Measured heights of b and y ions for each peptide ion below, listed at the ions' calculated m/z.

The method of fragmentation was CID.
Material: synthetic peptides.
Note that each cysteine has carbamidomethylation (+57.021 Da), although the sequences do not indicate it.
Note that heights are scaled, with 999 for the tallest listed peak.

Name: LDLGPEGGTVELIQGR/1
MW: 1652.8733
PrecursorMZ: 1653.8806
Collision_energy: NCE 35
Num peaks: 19
586.367 123 y5
625.319 5 b6
682.341 4 b7
715.410 5 y6
814.478 19 y7
840.410 9 b9
915.526 16 y8
939.478 6 b10
972.547 30 y9
1029.569 337 y10
1068.521 12 b11
1158.611 7 y11
1181.605 8 b12
1255.664 34 y12
1294.689 10 b13
1312.686 41 y13
1422.747 3 b14
1425.770 999 y14
1540.797 7 y15

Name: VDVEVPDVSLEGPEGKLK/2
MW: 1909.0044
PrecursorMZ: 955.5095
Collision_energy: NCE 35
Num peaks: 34
314.171 42 b3
388.292 14 y3
443.214 183 b4
445.313 19 y4
529.298 10 y10^2+
542.282 117 b5
574.356 13 y5
636.346 3 y12^2+
639.335 24 b6
671.409 30 y6
684.872 183 y13^2+
728.430 163 y7
734.406 151 y14^2+
754.362 42 b7
848.462 342 y16^2+
853.430 51 b8
857.473 75 y8
882.457 20 b17^2+
905.975 79 y17^2+
940.462 26 b9
970.557 40 y9
1057.589 125 y10
1156.657 117 y11
1182.589 31 b11
1239.610 21 b12
1271.684 25 y12
1336.663 27 b13
1368.737 999 y13
1465.706 9 b14
1467.805 68 y14
1596.848 22 y15
1650.822 26 b16
1695.916 3 y16
1763.906 34 b17

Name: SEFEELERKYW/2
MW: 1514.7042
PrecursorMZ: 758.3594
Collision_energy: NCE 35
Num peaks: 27
217.082 16 b2
364.150 40 b3
368.160 161 y2
391.203 2 y5^2+
447.745 18 y6^2+
493.193 31 b4
496.255 56 y3
510.735 5 b8^2+
512.267 29 y7^2+
574.783 33 b9^2+
576.788 82 y8^2+
622.235 45 b5
650.322 372 y9^2+
652.357 307 y4
656.314 999 b10^2+
714.843 23 y10^2+
735.320 123 b6
781.399 115 y5
864.362 41 b7
894.483 163 y6
1020.463 130 b8
1023.526 159 y7
1148.558 424 b9
1152.568 68 y8
1299.637 45 y9
1311.622 28 b10
1428.679 1 y10

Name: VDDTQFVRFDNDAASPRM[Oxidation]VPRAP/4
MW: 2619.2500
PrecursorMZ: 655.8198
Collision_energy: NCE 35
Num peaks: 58
187.108 4 y2
215.103 35 b2
270.169 1 y5^2+
313.845 5 y8^3+
330.130 27 b3
343.209 2 y3
366.534 1 y10^3+
390.213 1 y11^3+
428.556 2 y12^3+
431.177 31 b4
440.262 6 y4
466.570 4 y13^3+
470.263 8 y8^2+
481.241 17 b8^2+
504.912 3 y14^3+
513.779 22 y9^2+
549.298 70 y10^2+
553.935 13 y15^3+
554.775 9 b9^2+
559.236 44 b5
584.816 196 y11^2+
612.288 64 b10^2+
638.992 199 y17^3+
642.330 67 y12^2+
645.638 2 b17^3+
669.310 11 b11^2+
686.365 4 y6
688.014 383 y18^3+
694.650 4 b18^3+
699.351 139 y13^2+
706.304 30 b6
726.823 43 b12^2+
730.701 103 y19^3+
756.865 47 y14^2+
760.023 8 b20^3+
762.342 20 b13^2+
764.383 219 y20^3+
797.860 151 b14^2+
805.373 63 b7
812.057 8 b21^3+
830.399 97 y15^2+
835.736 311 b22^3+
841.376 999 b15^2+
908.450 3 y16^2+
939.519 1 y8
961.474 14 b8
1026.551 1 y9
1031.518 1 y18^2+
1041.471 2 b18^2+
1095.547 1 y19^2+
1097.588 1 y10
1108.542 3 b9
1139.531 1 b20^2+
1203.585 1 y21^2+
1217.582 1 b21^2+
1223.569 3 b10
1337.612 1 b11
1523.676 1 b13

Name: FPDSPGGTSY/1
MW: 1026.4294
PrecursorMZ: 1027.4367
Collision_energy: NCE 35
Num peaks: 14
360.155 9 b3
370.161 4 y3
427.182 5 y4
447.187 33 b4
484.204 10 y5
544.240 22 b5
581.257 999 y6
601.262 47 b6
658.283 59 b7
668.289 271 y7
759.331 137 b8
783.316 24 y8
846.363 190 b9
880.368 172 y9

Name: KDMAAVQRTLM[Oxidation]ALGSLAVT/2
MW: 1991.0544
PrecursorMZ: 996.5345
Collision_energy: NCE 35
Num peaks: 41
290.171 6 y3
375.170 87 b3
403.255 7 y4
446.207 24 b4
490.287 16 y5
501.263 131 b9^2+
517.244 33 b5
547.309 6 y6
616.312 75 b6
631.323 381 b11^2+
660.393 13 y7
666.842 22 b12^2+
723.384 36 b13^2+
731.430 129 y8
738.416 11 y14^2+
744.371 16 b7
751.895 41 b14^2+
795.411 69 b15^2+
809.453 20 y16^2+
851.953 193 b16^2+
878.465 333 y9
887.471 562 b17^2+
900.472 36 b8
932.487 25 y18^2+
937.005 999 b18^2+
1001.520 10 b9
1092.597 8 y11
1114.604 58 b10
1248.698 19 y12
1261.639 42 b11
1332.676 38 b12
1376.757 21 y13
1445.760 94 b13
1475.825 7 y14
1502.782 15 b14
1546.862 13 y15
1589.814 4 b15
1617.899 2 y16
1702.898 3 b16
1748.940 3 y17
1773.935 1 b17

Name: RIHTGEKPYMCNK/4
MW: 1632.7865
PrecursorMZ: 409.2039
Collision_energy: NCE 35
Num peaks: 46
131.081 10 y2^2+
136.422 37 b3^3+
147.113 78 y1
170.105 2 b4^3+
189.112 2 b5^3+
204.129 137 b3^2+
211.097 19 y3^2+
232.126 61 b6^3+
254.653 82 b4^2+
261.156 91 y2
270.192 124 b2
276.617 51 y4^2+
283.164 25 b5^2+
307.175 24 b8^3+
314.151 19 y7^3+
347.685 36 b6^2+
357.165 17 y8^3+
358.149 15 y5^2+
376.172 41 y9^3+
405.210 25 b10^3+
406.675 20 y6^2+
407.251 4 b3
411.733 8 b7^2+
421.186 230 y3
458.553 105 b11^3+
460.259 116 b8^2+
470.723 59 y7^2+
493.236 23 y12^3+
496.568 999 b12^3+
508.299 40 b4
535.244 145 y8^2+
541.791 45 b9^2+
552.227 353 y4
563.755 460 y9^2+
607.311 32 b10^2+
614.278 365 y10^2+
682.808 12 y11^2+
687.326 50 b11^2+
694.363 32 b6
715.290 111 y5
739.350 2 y12^2+
812.343 91 y6
822.458 2 b7
919.511 1 b8
940.438 5 y7
1082.574 1 b9

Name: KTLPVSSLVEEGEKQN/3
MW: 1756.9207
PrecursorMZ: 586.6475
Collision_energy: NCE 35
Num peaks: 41
195.111 3 y3^2+
220.647 2 b4^2+
230.150 31 b2
261.119 31 y2
270.181 21 b5^2+
288.143 6 y5^2+
313.697 5 b6^2+
343.234 78 b3
352.664 10 y6^2+
357.213 32 b7^2+
389.214 67 y3
413.755 47 b8^2+
417.185 43 y7^2+
440.287 24 b4
463.289 164 b9^2+
466.720 22 y8^2+
518.257 79 y4
523.262 26 y9^2+
527.811 131 b10^2+
539.355 55 b5
575.278 468 y5
592.332 39 b11^2+
610.294 11 y11^2+
620.843 92 b12^2+
626.387 17 b6
685.364 305 b13^2+
704.321 52 y6
708.354 22 y13^2+
713.419 51 b7
749.412 730 b14^2+
764.896 19 y14^2+
813.441 999 b15^2+
815.420 181 y15^2+
826.503 63 b8
833.364 46 y7
925.572 54 b9
932.432 17 y8
1045.516 821 y9
1054.614 20 b10
1369.721 18 b13
1497.816 4 b14

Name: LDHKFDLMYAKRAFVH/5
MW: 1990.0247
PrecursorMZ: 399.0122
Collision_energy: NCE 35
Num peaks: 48
128.076 7 y2^2+
156.077 461 y1
210.455 11 y5^3+
229.118 331 b2
237.129 9 y4^2+
247.640 88 b4^2+
253.154 138 y6^3+
255.145 46 y2
276.833 75 y7^3+
290.489 29 b7^3+
315.180 76 y5^2+
321.174 190 b5^2+
331.187 390 y8^3+
334.169 14 b8^3+
366.177 117 b3
378.687 339 b6^2+
379.227 230 y6^2+
388.523 165 b9^3+
402.214 25 y3
412.562 720 y10^3+
414.746 519 y7^2+
435.229 403 b7^2+
450.904 417 y11^3+
494.272 130 b4
496.277 999 y8^2+
499.927 554 y12^3+
500.750 271 b8^2+
506.934 64 b12^3+
542.626 257 y13^3+
561.797 630 y9^2+
579.636 41 b14^3+
582.281 86 b9^2+
588.312 15 y14^3+
612.659 56 b15^3+
617.800 14 b10^2+
618.340 329 y10^2+
629.352 26 y5
641.341 84 b5
675.853 63 y11^2+
681.847 20 b11^2+
749.387 14 y12^2+
756.367 29 b6
757.447 31 y6
813.435 24 y13^2+
828.484 3 y7
869.452 22 b7
991.547 3 y8
1000.492 5 b8

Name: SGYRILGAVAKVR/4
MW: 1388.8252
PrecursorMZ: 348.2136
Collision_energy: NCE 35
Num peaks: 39
137.597 1 y2^2+
145.061 43 b2
158.445 1 y4^3+
175.119 8 y1
201.645 3 y3^2+
215.147 1 y6^3+
232.616 12 b4^2+
234.154 2 y7^3+
237.163 9 y4^2+
271.848 19 y8^3+
274.187 22 y2
286.698 41 y5^2+
289.158 20 b5^2+
308.124 6 b3
309.543 7 y9^3+
322.216 23 y6^2+
350.727 8 y7^2+
361.577 62 y10^3+
374.211 1 b7^2+
402.282 39 y3
407.269 124 y8^2+
409.730 11 b8^2+
415.931 999 y11^3+
434.938 862 y12^3+
459.264 4 b9^2+
463.811 36 y9^2+
464.225 36 b4
473.319 62 y4
494.782 1 b10^2+
541.861 1 y10^2+
572.388 14 y5
577.309 20 b5
608.364 1 b12^2+
643.425 1 y6
690.393 1 b6
700.446 2 y7
747.415 1 b7
818.452 1 b8
917.520 1 b9